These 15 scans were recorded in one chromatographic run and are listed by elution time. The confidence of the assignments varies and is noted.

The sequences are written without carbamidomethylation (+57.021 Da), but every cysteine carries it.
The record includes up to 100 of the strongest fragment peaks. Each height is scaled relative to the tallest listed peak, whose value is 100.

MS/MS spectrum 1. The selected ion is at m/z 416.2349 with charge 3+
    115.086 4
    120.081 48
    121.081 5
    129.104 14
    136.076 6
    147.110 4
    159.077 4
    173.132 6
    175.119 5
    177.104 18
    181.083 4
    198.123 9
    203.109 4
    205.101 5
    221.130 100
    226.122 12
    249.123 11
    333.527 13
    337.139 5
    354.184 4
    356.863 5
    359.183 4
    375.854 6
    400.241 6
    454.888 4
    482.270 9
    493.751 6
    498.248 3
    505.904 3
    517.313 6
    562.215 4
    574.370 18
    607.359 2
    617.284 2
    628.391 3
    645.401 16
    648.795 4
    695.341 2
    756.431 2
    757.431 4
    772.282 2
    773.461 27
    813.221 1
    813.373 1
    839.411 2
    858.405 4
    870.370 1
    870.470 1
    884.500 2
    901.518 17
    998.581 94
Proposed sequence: TFPQQAGTIRK
Match confidence: confident
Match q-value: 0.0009 | Taxon: Cucumis melo | Neutral mass: 1245.683 Da | Stretches of unproven order: T1-F2, G7-K11
Fragment assignments: 120.081 imm F | 129.104 y1-18 | 159.077 int(GT) | 221.130 a2 | 249.123 b2 | 333.527 y9^3+ | 574.370 y5 | 645.401 y6 | 756.431 y7-17 | 773.461 y7 | 884.500 y8-17 | 901.518 y8 | 998.581 y9

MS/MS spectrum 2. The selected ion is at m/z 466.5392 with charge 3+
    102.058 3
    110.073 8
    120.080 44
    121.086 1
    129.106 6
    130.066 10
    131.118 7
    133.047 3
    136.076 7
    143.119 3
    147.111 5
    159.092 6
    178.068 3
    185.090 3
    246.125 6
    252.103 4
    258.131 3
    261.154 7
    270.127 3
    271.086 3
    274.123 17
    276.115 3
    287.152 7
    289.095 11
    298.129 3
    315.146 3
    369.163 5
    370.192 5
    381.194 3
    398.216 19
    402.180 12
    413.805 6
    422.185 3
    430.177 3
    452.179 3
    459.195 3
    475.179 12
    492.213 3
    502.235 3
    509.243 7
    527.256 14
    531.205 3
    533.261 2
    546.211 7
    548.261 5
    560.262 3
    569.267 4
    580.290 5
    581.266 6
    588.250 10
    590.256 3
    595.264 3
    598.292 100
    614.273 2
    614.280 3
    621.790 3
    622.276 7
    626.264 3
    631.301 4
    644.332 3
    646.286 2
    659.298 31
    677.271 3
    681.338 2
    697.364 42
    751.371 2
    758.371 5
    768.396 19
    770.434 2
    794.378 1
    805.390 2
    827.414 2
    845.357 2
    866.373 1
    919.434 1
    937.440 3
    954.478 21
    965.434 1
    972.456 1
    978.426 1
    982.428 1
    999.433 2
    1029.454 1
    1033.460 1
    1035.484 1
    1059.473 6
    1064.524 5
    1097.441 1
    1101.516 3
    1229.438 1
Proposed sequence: no confident match
Neutral mass: 1396.596 Da

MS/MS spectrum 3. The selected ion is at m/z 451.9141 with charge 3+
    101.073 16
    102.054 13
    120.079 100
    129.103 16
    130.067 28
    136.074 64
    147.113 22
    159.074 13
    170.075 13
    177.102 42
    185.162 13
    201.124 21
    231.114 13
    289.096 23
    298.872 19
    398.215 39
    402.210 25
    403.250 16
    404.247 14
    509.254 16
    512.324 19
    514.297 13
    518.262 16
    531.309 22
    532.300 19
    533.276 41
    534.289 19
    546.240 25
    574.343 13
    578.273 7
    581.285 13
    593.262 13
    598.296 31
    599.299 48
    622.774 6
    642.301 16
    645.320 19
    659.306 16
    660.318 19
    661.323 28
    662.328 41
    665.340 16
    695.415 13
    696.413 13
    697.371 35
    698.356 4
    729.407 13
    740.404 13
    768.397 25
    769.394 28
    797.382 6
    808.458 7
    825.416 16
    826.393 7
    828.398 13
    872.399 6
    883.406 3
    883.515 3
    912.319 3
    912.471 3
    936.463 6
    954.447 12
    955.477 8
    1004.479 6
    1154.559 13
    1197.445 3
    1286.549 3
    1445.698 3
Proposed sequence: none found
Neutral mass: 1352.720 Da

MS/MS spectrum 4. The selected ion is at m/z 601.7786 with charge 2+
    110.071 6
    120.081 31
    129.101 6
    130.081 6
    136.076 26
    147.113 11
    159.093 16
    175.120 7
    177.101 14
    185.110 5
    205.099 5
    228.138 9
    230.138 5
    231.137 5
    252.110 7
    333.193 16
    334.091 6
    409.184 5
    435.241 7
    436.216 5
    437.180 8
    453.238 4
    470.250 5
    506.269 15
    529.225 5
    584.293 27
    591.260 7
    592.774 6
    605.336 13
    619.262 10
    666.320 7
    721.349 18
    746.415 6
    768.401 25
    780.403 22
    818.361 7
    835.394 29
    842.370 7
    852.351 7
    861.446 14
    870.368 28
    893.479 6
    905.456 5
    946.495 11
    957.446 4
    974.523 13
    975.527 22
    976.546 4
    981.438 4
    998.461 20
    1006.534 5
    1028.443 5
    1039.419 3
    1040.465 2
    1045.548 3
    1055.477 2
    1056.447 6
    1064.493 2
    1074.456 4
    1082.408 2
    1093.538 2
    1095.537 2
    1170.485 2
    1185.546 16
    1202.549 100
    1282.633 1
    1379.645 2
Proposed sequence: no confident match
Neutral mass: 1201.543 Da

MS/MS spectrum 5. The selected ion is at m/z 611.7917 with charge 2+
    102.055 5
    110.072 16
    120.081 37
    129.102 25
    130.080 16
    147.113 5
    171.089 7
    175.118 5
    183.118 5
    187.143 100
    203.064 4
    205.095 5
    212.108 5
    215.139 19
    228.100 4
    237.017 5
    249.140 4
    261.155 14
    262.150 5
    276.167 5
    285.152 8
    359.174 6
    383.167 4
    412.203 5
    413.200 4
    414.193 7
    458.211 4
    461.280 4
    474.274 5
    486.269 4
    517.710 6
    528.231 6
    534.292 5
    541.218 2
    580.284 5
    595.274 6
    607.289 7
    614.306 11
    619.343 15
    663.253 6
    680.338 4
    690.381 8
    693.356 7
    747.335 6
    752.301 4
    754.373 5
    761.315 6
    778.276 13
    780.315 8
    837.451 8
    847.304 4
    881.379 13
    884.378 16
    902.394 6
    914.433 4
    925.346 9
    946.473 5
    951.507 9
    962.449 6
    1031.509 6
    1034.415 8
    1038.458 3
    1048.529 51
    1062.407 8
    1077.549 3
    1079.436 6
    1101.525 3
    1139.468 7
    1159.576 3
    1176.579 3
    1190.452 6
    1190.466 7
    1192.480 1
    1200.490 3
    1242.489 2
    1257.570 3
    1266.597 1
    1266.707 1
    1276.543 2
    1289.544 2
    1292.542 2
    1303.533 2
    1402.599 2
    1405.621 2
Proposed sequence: no confident match
Neutral mass: 1221.569 Da

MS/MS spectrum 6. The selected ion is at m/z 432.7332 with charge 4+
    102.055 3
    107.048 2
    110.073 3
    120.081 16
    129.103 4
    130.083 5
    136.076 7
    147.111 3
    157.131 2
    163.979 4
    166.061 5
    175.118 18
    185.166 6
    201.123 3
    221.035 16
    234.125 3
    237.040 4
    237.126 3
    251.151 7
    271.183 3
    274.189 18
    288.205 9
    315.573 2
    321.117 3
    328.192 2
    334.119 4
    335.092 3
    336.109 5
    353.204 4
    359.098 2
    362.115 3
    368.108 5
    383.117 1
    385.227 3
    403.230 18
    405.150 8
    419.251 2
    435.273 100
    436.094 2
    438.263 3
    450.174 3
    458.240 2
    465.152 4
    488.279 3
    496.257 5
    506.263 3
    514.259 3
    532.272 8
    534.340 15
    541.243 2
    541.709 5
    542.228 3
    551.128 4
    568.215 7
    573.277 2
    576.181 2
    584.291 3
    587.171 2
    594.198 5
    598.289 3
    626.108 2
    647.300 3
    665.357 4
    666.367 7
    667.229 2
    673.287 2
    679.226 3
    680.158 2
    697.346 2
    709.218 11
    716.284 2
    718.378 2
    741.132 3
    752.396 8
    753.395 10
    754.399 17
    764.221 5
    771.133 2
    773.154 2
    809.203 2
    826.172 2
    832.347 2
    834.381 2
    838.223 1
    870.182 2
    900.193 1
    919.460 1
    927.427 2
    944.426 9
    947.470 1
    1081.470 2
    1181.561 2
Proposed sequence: unidentified
Neutral mass: 1726.904 Da

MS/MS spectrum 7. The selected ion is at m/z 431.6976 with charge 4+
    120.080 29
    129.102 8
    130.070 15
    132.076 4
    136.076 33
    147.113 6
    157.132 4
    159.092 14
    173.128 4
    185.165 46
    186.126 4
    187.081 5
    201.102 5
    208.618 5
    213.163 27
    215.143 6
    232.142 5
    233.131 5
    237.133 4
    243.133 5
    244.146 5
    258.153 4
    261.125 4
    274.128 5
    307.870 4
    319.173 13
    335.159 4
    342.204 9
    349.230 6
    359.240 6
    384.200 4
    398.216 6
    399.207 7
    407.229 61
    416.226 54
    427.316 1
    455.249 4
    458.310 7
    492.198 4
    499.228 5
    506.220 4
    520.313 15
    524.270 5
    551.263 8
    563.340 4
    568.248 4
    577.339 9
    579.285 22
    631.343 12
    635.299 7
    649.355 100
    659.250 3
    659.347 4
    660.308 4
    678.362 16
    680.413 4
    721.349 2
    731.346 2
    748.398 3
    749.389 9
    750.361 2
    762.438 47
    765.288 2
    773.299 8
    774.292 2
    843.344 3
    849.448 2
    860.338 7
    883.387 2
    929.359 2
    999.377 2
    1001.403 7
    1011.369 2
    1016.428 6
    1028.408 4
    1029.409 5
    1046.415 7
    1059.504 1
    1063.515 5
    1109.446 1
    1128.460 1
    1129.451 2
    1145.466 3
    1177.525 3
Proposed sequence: VHFDCNSWVYPSGR
Match confidence: confident
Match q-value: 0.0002 | Neutral mass: 1722.761 Da | Stretches of unproven order: V1-H2, G13-R14
Fragment assignments: 120.080 imm F | 136.076 imm Y | 159.092 imm W | 208.618 y4^2+ | 232.142 y2 | 237.133 b2 | 319.173 y3 | 384.200 b3 | 398.216 y4-18 | 416.226 y4 | 499.228 b4 | 579.285 y5 | 659.250 b5 | 678.362 y6 | 773.299 b6 | 860.338 b7 | 1028.408 b8-18 | 1029.409 b8-18 isotope | 1046.415 b8 | 1128.460 b9-17 | 1145.466 b9

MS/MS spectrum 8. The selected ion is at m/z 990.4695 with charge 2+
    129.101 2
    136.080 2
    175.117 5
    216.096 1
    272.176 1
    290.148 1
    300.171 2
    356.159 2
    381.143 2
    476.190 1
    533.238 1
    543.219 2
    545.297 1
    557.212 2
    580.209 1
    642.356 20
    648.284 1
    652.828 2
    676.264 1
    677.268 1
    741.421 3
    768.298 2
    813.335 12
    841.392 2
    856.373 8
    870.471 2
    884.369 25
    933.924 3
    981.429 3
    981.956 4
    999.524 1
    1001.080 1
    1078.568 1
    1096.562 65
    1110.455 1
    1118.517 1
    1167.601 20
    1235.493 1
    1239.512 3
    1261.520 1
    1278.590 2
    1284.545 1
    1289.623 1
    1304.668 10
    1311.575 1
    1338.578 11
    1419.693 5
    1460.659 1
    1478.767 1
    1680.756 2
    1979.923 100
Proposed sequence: LWCTDHAPEEVPAALDR
Match confidence: confident
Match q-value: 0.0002 | Neutral mass: 1978.924 Da | Stretches of unproven order: C3-T4, A13-L15
Fragment assignments: 175.117 y1 | 272.176 a2 | 290.148 y2 | 300.171 b2 | 545.297 y5 | 642.356 y6 | 648.284 a5 | 652.828 y12^2+ | 676.264 b5 | 741.421 y7 | 813.335 b6 | 856.373 a7 | 870.471 y8 | 884.369 b7 | 933.924 y16^2+ | 981.429 b8 | 981.956 prec-17^2+ | 999.524 y9 | 1078.568 y10-18 | 1096.562 y10 | 1110.455 b9 | 1167.601 y11 | 1239.512 b10 | 1304.668 y12 | 1338.578 b11 | 1419.693 y13 | 1680.756 y15 | 1979.923 prec

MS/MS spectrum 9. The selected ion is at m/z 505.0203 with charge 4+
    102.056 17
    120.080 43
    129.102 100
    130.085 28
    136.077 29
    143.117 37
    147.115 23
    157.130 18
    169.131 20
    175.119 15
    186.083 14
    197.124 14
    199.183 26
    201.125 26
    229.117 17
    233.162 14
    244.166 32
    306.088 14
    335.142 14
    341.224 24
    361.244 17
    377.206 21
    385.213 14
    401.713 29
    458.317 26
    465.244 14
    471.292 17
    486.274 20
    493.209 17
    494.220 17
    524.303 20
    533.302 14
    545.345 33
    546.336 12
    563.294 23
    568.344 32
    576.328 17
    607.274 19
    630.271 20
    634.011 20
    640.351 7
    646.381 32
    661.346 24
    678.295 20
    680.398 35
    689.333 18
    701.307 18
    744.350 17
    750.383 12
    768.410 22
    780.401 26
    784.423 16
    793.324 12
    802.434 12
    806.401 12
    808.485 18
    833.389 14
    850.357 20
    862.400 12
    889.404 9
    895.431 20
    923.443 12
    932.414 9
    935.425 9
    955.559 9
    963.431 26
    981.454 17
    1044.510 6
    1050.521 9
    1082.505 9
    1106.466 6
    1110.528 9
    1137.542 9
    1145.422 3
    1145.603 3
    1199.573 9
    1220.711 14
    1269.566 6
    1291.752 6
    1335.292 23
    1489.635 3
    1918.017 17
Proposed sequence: no reliable match
Neutral mass: 2016.052 Da

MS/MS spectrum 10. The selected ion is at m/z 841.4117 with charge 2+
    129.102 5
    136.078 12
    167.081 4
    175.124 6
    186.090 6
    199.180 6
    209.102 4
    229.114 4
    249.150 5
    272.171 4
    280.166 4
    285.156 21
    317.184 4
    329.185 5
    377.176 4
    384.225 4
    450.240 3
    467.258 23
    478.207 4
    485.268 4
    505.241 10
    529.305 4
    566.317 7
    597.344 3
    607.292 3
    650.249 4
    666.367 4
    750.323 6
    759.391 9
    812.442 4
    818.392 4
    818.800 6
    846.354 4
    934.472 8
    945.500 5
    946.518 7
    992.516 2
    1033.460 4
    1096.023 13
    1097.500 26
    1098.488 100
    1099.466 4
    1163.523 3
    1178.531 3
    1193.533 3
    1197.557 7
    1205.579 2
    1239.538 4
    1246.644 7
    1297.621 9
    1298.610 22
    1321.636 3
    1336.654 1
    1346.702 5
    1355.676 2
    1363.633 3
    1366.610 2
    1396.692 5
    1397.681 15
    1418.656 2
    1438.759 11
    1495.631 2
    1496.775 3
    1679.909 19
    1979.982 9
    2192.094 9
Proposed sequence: unassigned
Neutral mass: 1680.809 Da

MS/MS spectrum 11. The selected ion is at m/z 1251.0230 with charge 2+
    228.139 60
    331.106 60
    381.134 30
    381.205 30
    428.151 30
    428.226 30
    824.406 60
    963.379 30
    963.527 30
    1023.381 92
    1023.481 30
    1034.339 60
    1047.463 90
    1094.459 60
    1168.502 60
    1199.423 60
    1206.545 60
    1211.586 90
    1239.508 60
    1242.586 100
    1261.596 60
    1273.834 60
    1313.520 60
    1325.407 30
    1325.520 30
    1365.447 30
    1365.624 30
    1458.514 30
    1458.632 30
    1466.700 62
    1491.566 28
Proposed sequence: AAEREDSMDMGAGAKM(ox)DCGLQGGK
Match confidence: tentative
Neutral mass: 2500.031 Da
Fragment assignments: 428.226 b4 | 963.379 b18-17^2+ | 1365.624 y14

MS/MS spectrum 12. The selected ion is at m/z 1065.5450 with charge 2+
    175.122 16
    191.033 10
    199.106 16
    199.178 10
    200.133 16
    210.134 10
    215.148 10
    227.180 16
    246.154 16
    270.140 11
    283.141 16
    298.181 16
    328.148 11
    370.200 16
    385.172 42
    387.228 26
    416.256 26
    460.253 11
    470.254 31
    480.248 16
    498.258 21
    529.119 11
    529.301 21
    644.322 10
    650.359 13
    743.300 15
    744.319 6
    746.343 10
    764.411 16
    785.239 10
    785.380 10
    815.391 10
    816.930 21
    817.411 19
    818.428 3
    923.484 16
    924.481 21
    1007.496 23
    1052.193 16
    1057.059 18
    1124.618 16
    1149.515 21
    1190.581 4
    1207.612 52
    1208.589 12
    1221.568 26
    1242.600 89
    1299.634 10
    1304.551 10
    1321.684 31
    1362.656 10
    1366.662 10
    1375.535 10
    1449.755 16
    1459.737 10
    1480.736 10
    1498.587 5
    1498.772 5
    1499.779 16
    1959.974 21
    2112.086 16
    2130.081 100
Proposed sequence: IGPTEPSQLSINENAYGLAR
Match confidence: fairly confident
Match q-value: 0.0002 | Taxon: Cucumis melo | Neutral mass: 2129.075 Da | Stretches of unproven order: I1-G2, P3-E5, P6-L9, S10-I11, N12-E13, A15-Y16, G17-L18
Fragment assignments: 175.122 y1 | 246.154 y2 | 385.172 int(GPTE) | 416.256 y4 | 480.248 b5-18 | 498.258 b5 | 650.359 y6 | 764.411 y7 | 816.930 y15^2+ | 923.484 b9 | 1007.496 y9 | 1190.581 y11-17 | 1207.612 y11 | 1366.662 b13 | 1480.736 b14 | 1959.974 y18 | 2130.081 prec

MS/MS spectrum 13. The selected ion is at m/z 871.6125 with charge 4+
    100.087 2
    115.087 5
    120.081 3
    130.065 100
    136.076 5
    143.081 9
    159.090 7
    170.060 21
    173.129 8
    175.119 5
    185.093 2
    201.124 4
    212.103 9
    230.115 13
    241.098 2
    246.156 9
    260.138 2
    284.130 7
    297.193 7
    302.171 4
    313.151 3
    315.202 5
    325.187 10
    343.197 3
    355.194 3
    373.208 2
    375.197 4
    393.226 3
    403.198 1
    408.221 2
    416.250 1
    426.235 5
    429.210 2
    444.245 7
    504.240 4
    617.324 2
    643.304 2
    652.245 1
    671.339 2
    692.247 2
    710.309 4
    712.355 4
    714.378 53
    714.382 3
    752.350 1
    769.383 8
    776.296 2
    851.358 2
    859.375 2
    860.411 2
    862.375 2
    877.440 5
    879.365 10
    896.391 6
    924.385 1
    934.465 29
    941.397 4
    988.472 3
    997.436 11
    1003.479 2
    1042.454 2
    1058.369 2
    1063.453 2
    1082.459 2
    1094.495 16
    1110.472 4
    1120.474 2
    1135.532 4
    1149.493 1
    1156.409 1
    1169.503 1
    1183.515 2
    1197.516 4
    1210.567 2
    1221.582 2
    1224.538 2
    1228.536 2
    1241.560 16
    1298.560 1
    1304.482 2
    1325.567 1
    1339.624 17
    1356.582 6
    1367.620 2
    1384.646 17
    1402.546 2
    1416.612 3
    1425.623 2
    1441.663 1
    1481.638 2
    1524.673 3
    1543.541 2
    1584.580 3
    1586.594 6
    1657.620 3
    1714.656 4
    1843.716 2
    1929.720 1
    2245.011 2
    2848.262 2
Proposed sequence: none found
Neutral mass: 3482.421 Da

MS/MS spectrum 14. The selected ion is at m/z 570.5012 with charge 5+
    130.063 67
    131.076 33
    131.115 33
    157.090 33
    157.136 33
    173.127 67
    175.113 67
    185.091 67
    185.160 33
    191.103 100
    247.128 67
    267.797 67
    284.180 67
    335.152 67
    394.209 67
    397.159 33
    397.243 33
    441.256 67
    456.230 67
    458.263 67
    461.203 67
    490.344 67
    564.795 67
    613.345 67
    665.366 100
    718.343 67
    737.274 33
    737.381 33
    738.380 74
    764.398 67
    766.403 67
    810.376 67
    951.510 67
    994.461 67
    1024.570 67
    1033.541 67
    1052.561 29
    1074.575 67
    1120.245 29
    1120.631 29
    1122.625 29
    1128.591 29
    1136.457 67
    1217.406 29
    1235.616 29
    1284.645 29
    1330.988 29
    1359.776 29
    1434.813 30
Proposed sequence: unknown
Neutral mass: 2847.470 Da

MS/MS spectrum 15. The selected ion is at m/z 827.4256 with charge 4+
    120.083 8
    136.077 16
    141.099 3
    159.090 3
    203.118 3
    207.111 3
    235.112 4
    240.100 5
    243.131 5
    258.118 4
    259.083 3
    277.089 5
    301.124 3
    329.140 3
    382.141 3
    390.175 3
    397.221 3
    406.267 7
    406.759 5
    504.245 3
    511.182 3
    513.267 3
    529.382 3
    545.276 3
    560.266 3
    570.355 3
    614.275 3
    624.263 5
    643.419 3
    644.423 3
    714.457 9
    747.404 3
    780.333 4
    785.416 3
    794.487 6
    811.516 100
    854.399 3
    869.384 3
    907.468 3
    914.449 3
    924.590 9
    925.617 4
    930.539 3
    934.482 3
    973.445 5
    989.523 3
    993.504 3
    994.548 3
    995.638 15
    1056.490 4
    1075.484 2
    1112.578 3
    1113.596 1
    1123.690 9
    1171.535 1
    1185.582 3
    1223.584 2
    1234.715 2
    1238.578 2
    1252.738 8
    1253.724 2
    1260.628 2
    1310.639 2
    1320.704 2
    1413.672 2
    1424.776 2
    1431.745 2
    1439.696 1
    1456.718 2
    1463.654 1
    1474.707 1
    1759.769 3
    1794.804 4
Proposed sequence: YAM(ox)ELSSYIYKEWNFLEQALPANLIKR
Match confidence: confident
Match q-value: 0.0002 | Neutral mass: 3305.673 Da | Stretches of unproven order: Y1-A2, S6-N14, F15-L16, L24-R27
Fragment assignments: 120.083 imm F | 136.077 imm Y | 159.090 imm W | 207.111 a2 | 235.112 b2 | 382.141 b3 | 406.267 y7^2+ | 504.245 int(NFLE) | 511.182 b4 | 529.382 y4 | 560.266 b5-64 | 624.263 b5 | 643.419 y5 | 714.457 y6 | 780.333 b7-18 | 794.487 y7-17 | 811.516 y7 | 924.590 y8 | 995.638 y9 | 1056.490 b9-18 | 1123.690 y10 | 1234.715 y11-18 | 1252.738 y11 | 1794.804 b14

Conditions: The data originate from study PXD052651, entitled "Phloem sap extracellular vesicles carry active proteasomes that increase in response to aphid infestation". This sample is of Cucumis melo var. momordica origin. The sample: material: phloem sap extracellular vesicles. Digest: trypsin. Measurements were performed with TripleTOF 5600 as the instrument.